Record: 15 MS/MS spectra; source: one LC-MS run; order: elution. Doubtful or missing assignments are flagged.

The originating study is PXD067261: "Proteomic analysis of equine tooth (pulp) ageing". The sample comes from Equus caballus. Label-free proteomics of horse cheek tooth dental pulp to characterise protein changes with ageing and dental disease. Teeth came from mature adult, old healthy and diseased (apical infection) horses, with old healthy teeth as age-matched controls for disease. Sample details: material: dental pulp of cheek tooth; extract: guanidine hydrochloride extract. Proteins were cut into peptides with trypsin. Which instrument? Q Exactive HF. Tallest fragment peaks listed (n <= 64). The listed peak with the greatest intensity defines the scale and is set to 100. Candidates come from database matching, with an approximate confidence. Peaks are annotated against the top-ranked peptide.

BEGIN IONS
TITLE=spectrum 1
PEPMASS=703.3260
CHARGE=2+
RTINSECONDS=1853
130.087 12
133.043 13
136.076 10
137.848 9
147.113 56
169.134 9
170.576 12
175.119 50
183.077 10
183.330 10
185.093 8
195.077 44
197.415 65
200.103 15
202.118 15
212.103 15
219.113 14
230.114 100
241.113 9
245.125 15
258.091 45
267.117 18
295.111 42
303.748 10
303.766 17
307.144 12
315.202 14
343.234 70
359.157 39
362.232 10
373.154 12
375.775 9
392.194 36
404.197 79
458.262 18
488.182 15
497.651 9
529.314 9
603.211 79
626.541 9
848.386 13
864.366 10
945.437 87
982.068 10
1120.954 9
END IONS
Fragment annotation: 147.113 -> y1, 343.234 -> y3, 458.262 -> y4, 848.386 -> y8, 945.437 -> y9, 230.114 -> b2, 359.157 -> b3, 130.087 -> y1-NH3, 212.103 -> b2-H2O, 202.118 -> a2, 373.154 -> internal-PGMS, 488.182 -> internal-PGMSD, 603.211 -> internal-PGMSDD
First choice: TQETPGMSDDPVK as its M+1 isotope [near certain, 99%]
Modifications: none
Share of listed intensity explained: 45%
Organism: Equus caballus

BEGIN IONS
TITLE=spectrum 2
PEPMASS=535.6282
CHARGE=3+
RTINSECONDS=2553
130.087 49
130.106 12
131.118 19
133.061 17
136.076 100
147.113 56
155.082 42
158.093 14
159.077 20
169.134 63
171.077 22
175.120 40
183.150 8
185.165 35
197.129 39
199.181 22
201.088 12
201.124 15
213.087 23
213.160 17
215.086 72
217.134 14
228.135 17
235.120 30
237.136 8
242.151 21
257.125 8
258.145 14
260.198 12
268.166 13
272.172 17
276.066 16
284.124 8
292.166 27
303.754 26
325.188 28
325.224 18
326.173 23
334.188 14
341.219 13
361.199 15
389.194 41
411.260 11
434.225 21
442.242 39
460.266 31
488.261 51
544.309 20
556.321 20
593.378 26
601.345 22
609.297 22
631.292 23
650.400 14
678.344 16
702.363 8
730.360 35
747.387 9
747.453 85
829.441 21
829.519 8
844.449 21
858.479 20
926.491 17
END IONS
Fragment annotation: 147.113 -> y1, 260.198 -> y2, 593.378 -> y5, 650.400 -> y6, 747.453 -> y7, 631.292 -> b5, 730.360 -> b6, 130.087 -> y1-NH3, 858.479 -> y8-NH3, 215.086 -> a2, 702.363 -> a6, 325.188 -> internal-PVQ, 325.224 -> internal-KPV, 334.188 -> internal-PHV, 389.194 -> internal-PGPH, 488.261 -> internal-PGPHV, 601.345 -> internal-PGPHVI, 136.076 -> immonium Y
First choice: C(pyrocam)VYKPVQPGPHVIK [toss-up, 60%]; alternatively anything else [toss-up, 40%]

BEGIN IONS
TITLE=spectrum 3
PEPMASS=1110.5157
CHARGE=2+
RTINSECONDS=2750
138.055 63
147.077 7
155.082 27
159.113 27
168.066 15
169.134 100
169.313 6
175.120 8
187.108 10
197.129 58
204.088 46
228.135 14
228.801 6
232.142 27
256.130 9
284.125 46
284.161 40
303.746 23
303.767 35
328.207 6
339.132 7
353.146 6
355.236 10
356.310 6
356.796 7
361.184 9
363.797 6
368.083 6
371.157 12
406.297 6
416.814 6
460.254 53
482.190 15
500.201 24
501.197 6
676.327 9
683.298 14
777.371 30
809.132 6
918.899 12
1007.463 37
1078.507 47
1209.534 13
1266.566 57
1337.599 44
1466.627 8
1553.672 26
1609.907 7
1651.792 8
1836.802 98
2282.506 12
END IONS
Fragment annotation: 175.120 -> y1, 232.142 -> y2, 361.184 -> y3, 460.254 -> y4, 676.327 -> y6, 777.371 -> y7, 1007.463 -> y9, 1078.507 -> y10, 1209.534 -> y11, 1266.566 -> y12, 1337.599 -> y13, 1466.627 -> y14, 1553.672 -> y15, 1836.802 -> y18, 918.899 -> y18++, 187.108 -> b2, 284.161 -> b3, 159.113 -> a2, 155.082 -> internal-PG, 169.134 -> internal-VP-CO, 197.129 -> internal-VP, 284.125 -> internal-PGE, 371.157 -> internal-PGES, 500.201 -> internal-PGESE
First choice: SVPVPGESEAGMATETTDVEGR as its M+1 isotope [near certain, 99%]
Modifications: none
Share of listed intensity explained: 70%

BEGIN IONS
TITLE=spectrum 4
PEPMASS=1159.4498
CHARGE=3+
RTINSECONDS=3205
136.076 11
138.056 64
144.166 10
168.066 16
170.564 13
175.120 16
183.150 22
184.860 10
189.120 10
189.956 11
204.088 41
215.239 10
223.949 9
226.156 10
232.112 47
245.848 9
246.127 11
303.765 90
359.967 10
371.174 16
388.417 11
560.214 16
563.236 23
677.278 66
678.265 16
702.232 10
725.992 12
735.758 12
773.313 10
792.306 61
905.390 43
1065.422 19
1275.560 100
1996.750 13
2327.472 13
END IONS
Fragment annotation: 175.120 -> y1, 563.236 -> y4, 678.265 -> y5, 792.306 -> y6, 905.390 -> y7, 1065.422 -> y8, 1275.560 -> y10, 560.214 -> b5, 702.232 -> b6-H2O, 232.112 -> a2, 371.174 -> internal-PLC(cam)
First choice: C(cam)VDGQC(cam)VC(cam)QDGFAGEDC(cam)NEPLC(cam)LNN(deam)C(cam)NNR [toss-up, 45%]; alternatively C(cam)VDGQC(cam)VC(cam)QDGFAGEDC(cam)NEPLC(cam)LN(deam)NC(cam)NNR [toss-up, 40%]; alternatively anything else [long shot, 15%]
The doubt is over which residue is modified.
Organism: Equus caballus

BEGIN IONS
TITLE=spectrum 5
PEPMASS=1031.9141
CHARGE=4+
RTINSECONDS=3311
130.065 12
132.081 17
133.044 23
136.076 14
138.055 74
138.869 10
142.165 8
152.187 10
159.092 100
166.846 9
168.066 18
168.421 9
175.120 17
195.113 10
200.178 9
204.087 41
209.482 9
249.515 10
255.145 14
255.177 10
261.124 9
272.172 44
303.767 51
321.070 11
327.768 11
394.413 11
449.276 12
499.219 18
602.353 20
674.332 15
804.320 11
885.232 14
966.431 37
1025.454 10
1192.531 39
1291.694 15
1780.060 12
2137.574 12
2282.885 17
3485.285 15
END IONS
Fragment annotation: 175.120 -> y1, 272.172 -> y2, 674.332 -> y5, 966.431 -> y7, 1192.531 -> y9, 1025.454 -> y16++, 885.232 -> b7, 255.145 -> y2-NH3, 133.044 -> immonium C(cam), 136.076 -> immonium Y, 159.092 -> immonium W
First choice: MDAC(cam)C(cam)C(cam)SVGAAWGTEEC(cam)EEC(cam)PVRN(deam)TPEYEELC(cam)PR as its M+1 isotope [long shot, 35%]; alternatively MDAC(cam)C(cam)C(cam)SVGAAWGTEEC(cam)EEC(cam)PVRNTPEYEELC(cam)PR as its M+2 isotope [long shot, 20%]; alternatively anything else [toss-up, 45%]
Either deamidation, or the instrument picked a heavier isotope.

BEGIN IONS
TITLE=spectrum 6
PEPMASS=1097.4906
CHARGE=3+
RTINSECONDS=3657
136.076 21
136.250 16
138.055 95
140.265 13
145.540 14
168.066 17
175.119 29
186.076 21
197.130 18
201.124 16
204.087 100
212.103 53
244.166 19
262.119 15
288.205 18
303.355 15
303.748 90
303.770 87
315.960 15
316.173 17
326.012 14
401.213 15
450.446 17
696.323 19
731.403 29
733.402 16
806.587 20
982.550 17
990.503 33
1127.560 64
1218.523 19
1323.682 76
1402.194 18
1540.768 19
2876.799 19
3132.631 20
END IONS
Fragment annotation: 175.119 -> y1, 288.205 -> y2, 731.403 -> y6, 990.503 -> y8, 1127.560 -> y9, 1323.682 -> y11, 212.103 -> b3-H2O
First choice: ASAFNNWC(cam)ENAEEN(deam)LSEPVHC(cam)VSLNEIR [long shot, 15%]; alternatively ASAFN(deam)NWC(cam)ENAEENLSEPVHC(cam)VSLNEIR [long shot, 15%]; alternatively ASAFNN(deam)WC(cam)ENAEENLSEPVHC(cam)VSLNEIR [long shot, 15%]; alternatively ASAFNNWC(cam)EN(deam)AEENLSEPVHC(cam)VSLNEIR [long shot, 10%]; alternatively anything else [toss-up, 45%]

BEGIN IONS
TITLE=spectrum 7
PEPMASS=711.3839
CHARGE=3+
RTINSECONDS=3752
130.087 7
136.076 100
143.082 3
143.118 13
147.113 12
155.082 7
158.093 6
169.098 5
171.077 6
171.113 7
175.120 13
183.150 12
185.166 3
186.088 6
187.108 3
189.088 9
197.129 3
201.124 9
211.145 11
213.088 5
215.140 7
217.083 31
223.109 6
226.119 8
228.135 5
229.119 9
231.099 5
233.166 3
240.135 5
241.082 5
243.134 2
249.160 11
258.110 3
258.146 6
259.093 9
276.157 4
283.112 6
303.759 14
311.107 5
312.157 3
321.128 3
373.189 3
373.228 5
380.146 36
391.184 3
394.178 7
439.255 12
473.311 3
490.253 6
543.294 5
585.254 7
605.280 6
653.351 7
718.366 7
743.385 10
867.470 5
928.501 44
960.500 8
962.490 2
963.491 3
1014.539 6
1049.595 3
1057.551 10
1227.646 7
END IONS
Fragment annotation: 147.113 -> y1, 473.311 -> y4, 960.500 -> y9, 1057.551 -> y10, 373.228 -> b3, 1227.646 -> b12, 130.087 -> y1-NH3
First choice: MKLPQFGISAPGSDLDINVK as its M+2 isotope [toss-up, 55%]; alternatively VASYQELLGGVFYQSVSRK as its M+1 isotope [long shot, 15%]; alternatively anything else [long shot, 30%]
Different peptides fit this precursor.

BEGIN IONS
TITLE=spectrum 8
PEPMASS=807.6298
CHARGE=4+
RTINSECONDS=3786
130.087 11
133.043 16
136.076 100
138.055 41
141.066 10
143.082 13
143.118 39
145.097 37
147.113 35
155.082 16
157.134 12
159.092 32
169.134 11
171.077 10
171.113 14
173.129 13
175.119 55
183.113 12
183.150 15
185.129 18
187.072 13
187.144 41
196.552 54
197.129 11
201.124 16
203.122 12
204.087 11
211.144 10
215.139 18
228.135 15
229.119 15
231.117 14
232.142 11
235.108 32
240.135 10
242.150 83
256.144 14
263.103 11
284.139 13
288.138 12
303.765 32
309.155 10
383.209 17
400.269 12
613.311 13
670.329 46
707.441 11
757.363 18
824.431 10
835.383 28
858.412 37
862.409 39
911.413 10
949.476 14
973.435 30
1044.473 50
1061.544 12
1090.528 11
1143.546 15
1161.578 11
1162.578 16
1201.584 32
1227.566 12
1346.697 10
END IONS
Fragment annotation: 175.119 -> y1, 613.311 -> y4, 670.329 -> y5, 757.363 -> y6, 858.412 -> y7, 973.435 -> y8, 1044.473 -> y9, 1143.546 -> y10, 185.129 -> b2, 157.134 -> a2, 136.076 -> immonium Y
First choice: AIKQVYEEEYGSNLEDDVVADTSGFYQR as its M+2 isotope [likely, 70%]; alternatively AIKQVYEEEYGSN(deam)LEDDVVADTSGFYQR as its M+1 isotope [long shot, 15%]
Either deamidation, or the instrument picked a heavier isotope.

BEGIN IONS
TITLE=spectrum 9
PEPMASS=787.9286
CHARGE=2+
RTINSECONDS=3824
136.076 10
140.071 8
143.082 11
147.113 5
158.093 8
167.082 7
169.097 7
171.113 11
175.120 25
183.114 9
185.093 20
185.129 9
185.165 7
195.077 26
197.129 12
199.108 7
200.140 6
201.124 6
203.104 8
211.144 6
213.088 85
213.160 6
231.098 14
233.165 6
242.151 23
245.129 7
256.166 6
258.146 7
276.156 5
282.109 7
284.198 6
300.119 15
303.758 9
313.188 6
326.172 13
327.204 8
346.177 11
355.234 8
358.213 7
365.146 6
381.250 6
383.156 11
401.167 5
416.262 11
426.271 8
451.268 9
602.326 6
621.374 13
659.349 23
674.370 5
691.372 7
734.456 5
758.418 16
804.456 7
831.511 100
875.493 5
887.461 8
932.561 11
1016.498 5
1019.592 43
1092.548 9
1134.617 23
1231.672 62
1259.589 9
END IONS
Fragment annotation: 175.120 -> y1, 451.268 -> y3, 621.374 -> y5, 734.456 -> y6, 831.511 -> y7, 416.262 -> y7++, 932.561 -> y8, 1019.592 -> y9, 1134.617 -> y10, 1231.672 -> y11, 231.098 -> b2, 158.093 -> y1-NH3, 213.088 -> b2-H2O, 326.172 -> b3-H2O, 203.104 -> a2, 171.113 -> internal-LG, 199.108 -> internal-TP, 211.144 -> internal-LP, 282.109 -> internal-PDS-H2O, 284.198 -> internal-LGL, 300.119 -> internal-PDS, 381.250 -> internal-PLGL, 401.167 -> internal-PDST, 136.076 -> immonium Y
First choice: ETLPDSTPLGLYLR [near certain, 99%]
Modifications: none
Share of listed intensity explained: 58%
Organism: Equus caballus

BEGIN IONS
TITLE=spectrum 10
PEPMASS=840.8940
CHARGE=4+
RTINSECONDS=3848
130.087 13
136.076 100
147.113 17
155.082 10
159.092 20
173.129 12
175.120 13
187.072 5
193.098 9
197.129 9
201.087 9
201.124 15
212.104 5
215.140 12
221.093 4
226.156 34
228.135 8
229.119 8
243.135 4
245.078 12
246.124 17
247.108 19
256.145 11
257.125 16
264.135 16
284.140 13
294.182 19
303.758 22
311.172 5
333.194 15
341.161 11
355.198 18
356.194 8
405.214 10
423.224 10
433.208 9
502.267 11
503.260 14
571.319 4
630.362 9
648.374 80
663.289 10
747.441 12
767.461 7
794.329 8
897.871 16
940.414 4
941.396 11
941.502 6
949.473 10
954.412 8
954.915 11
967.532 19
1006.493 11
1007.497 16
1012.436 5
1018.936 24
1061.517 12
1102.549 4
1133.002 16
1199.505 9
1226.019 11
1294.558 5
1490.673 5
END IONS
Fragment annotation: 147.113 -> y1, 294.182 -> y2, 423.224 -> y3, 648.374 -> y5, 747.441 -> y6, 967.532 -> y8, 897.871 -> b15++, 954.412 -> b16++, 1018.936 -> b17++, 1133.002 -> b19++, 1226.019 -> b21++, 130.087 -> y1-NH3, 405.214 -> y3-H2O, 630.362 -> y5-H2O, 1007.497 -> y17-H2O++, 173.129 -> internal-SL-CO, 187.072 -> internal-EG, 193.098 -> internal-GY-CO, 197.129 -> internal-VP, 201.087 -> internal-AE, 201.124 -> internal-SL, 215.140 -> internal-LE-CO, 221.093 -> internal-GY, 226.156 -> internal-PK, 229.119 -> internal-LD, 243.135 -> internal-LE, 245.078 -> internal-DE, 355.198 -> internal-PKE, 502.267 -> internal-PKEF, 136.076 -> immonium Y, 954.915 -> b16++ 13C
First choice: C(pyrocam)C(cam)TDSLAERRPC(cam)FSALELDEGYVPKEFK [long shot, 35%]; alternatively anything else [likely, 65%]

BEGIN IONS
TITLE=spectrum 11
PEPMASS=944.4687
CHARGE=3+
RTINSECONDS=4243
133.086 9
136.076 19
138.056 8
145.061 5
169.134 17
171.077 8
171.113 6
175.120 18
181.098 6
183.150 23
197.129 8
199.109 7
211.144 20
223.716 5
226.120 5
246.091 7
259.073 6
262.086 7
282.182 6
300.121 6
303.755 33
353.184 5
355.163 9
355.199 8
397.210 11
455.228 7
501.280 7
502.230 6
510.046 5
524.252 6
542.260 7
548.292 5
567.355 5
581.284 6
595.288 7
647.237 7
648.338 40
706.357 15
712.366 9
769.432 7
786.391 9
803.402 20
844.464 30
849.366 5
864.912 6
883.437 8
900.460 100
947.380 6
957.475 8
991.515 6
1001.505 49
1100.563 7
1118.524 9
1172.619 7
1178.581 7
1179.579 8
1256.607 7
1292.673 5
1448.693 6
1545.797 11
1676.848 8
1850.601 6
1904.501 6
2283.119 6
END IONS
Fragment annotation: 175.120 -> y1, 706.357 -> y6, 803.402 -> y7, 900.460 -> y8, 1001.505 -> y9, 1100.563 -> y10, 1118.524 -> b11, 786.391 -> y7-NH3, 883.437 -> y8-NH3, 282.182 -> internal-PIA, 397.210 -> internal-PIAD, 455.228 -> internal-PPPY, 542.260 -> internal-PPPYS, 136.076 -> immonium Y
First choice: SMTSPIADFPAPPPYSAVTPPPEAFSR as its M+1 isotope [very likely, 90%]
Modifications: none
Share of listed intensity explained: 38%
Organism: Equus caballus

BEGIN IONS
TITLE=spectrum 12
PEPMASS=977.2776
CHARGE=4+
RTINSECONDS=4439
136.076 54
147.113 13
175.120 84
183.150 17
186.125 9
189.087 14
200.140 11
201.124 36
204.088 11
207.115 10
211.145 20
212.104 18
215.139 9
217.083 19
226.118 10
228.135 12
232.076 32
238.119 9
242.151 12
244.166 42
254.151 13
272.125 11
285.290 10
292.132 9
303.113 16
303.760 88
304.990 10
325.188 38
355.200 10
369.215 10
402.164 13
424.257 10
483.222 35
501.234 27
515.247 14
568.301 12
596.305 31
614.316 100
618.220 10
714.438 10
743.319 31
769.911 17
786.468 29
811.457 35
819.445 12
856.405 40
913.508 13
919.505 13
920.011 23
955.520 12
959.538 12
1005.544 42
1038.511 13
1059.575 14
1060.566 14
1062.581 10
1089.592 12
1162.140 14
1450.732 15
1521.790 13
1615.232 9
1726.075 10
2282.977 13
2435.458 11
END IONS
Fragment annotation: 175.120 -> y1, 786.468 -> y6, 769.911 -> y13++, 819.445 -> y14++, 919.505 -> y16++, 1005.544 -> y18++, 1162.140 -> y21++, 501.234 -> b6, 614.316 -> b7, 200.140 -> y3-NH3++, 1521.790 -> y13-NH3, 226.118 -> b3-H2O, 483.222 -> b6-H2O, 596.305 -> b7-H2O, 325.188 -> internal-PIN, 424.257 -> internal-PINV, 920.011 -> y16++ 13C
First choice: VGSAADIPINVSETDLSLLTATVVPPSGREEPC(cam)LLKR as its M+1 isotope [very likely, 85%]; alternatively anything else [long shot, 15%]
Modifications: carbamidomethylation on C33
Share of listed intensity explained: 38%
Organism: Equus caballus

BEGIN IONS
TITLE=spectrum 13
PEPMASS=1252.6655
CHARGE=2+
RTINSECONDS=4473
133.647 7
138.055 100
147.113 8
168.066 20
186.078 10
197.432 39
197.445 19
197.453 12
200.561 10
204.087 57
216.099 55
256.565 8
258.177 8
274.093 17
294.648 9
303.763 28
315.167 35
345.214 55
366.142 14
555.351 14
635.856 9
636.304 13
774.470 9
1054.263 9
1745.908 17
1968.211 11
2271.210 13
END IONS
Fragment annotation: 147.113 -> y1, 345.214 -> y3, 555.351 -> y5, 1745.908 -> y15, 216.099 -> b2, 315.167 -> b3, 2271.210 -> y21-NH3, 636.304 -> internal-PYFDL
First choice: TNVLSAATPYFDLVNQDVPIPTK as its M+1 isotope [very likely, 90%]
Modifications: none
Share of listed intensity explained: 35%
Organism: Equus caballus

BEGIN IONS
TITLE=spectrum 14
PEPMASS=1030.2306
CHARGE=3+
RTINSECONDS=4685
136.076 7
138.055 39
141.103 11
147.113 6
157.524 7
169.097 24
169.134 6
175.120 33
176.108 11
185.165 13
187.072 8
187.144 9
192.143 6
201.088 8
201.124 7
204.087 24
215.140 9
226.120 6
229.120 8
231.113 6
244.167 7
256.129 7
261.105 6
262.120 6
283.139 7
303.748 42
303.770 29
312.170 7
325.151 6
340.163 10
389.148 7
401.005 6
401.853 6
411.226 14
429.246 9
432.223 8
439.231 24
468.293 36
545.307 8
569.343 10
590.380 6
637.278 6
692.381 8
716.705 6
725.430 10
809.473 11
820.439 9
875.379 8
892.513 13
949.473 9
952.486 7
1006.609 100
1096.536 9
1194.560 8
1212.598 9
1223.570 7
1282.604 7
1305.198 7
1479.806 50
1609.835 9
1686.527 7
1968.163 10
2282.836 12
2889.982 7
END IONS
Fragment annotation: 175.120 -> y1, 468.293 -> y4, 569.343 -> y5, 725.430 -> y7, 1006.609 -> y10, 1479.806 -> y15, 340.163 -> b5-H2O, 439.231 -> b6-H2O, 256.129 -> internal-PAS, 411.226 -> internal-PLEA
First choice: VGGGSVPLEASVLVTIEPASSMPALGVTPPVR as its M+1 isotope [toss-up, 60%]; alternatively anything else [toss-up, 40%]

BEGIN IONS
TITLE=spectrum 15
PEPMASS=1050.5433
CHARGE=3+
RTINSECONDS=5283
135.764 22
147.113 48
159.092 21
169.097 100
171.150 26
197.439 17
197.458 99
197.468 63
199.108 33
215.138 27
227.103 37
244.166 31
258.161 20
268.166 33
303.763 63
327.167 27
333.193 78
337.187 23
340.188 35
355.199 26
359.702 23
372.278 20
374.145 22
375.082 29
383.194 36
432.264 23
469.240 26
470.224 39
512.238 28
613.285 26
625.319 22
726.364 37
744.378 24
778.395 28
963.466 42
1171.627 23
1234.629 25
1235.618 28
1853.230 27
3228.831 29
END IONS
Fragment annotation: 147.113 -> y1, 333.193 -> y2, 432.264 -> y3, 778.395 -> y6, 1234.629 -> y11, 744.378 -> b7, 383.194 -> b4-H2O, 512.238 -> b5-H2O, 625.319 -> b6-H2O, 726.364 -> b7-H2O, 268.166 -> internal-PAV, 340.188 -> internal-PEL, 355.199 -> internal-PAVS, 470.224 -> internal-PAVSD, 159.092 -> immonium W
First choice: EGTLELTPELTPAVSDLFATVNASC(cam)VVWK as its M+2 isotope [very likely, 90%]
Modifications: carbamidomethylation on C25
Share of listed intensity explained: 36%
Organism: Equus caballus